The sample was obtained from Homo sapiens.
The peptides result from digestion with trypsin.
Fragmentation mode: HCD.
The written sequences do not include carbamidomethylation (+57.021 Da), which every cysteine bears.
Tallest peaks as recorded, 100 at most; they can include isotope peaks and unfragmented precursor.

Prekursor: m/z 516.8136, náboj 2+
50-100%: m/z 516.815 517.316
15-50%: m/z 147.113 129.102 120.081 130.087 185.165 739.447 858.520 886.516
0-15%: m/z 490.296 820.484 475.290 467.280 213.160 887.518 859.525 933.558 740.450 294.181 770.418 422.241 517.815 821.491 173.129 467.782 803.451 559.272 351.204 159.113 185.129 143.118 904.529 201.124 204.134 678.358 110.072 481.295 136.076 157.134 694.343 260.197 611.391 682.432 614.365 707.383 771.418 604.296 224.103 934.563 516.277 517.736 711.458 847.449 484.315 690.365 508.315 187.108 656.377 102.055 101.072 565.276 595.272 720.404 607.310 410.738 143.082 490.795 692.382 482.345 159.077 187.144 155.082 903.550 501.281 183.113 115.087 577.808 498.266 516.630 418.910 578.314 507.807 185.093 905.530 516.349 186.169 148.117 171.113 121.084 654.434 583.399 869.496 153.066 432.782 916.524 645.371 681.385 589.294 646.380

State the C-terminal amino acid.
K, lysine.

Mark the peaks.
precursor++ 516.815, precursor++ iso1 517.316, y1+ 147.113, y1-H2O+ 129.102, Imm-F 120.081, y1-NH3+ 130.087, a2+ 185.165, b7+ 739.447, a8+ 858.520, b8+ 886.516, y8++ 467.280, b2+ 213.160, b8+ iso1 887.518, a8+ iso1 859.525, y8+ 933.558, b7+ iso1 740.450, y2+ 294.181, y4+ 422.241, precursor++ iso2 517.815, y8++ iso1 467.782, y3+ 351.204, b5+ 611.391, b6+ 682.432, y6+ 707.383, y8+ iso1 934.563, Imm-E 102.055, y7++ 410.738, b4+ 482.345, precursor-H2O++ 507.807, a2+ iso1 186.169, y1+ iso1 148.117, Imm-F iso1 121.084, a6+ 654.434, b8-NH3+ 869.496, y8-NH3+ 916.524

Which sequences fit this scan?
VLLREAGFK (99%)

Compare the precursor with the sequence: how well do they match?
From the calculated m/z, 516.8137, an error of -0.1 ppm follows.

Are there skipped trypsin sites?
The sequence shows 1: after R4.